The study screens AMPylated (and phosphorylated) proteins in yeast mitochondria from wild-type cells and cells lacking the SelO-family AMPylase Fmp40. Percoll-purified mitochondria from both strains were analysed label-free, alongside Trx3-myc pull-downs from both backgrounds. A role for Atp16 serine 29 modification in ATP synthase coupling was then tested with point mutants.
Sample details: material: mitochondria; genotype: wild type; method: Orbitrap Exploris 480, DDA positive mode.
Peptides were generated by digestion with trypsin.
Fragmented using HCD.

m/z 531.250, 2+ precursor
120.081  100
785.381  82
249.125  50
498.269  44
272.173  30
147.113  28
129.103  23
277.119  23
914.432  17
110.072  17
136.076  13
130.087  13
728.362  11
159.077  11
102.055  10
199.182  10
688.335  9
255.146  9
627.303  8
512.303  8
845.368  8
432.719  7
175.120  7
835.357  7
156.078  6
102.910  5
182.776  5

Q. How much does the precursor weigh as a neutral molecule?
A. M = (m/z − 1.00728) × 2 = 1060.485 Da.

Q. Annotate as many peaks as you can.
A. 175.120 = y1 | 272.173 = y2 | 498.269 = y4 | 728.362 = y6 | 785.381 = y7 | 914.432 = y8 | 277.119 = b2 | 255.146 = y2-NH3 | 249.125 = a2 | 159.077 = GT internal | 102.055 = imm(E) | 120.081 = imm(F)

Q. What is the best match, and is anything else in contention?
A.
1. FEGTEPEPR, 0.99

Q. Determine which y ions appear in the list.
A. y1, y2, y4, y6, y7 and y8.

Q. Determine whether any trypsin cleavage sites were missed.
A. The peptide contains none.

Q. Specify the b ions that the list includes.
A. b2.

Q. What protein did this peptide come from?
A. Thiosulfate sulfurtransferase TUM1 (TUM1, Q08686), residues 192 to 200.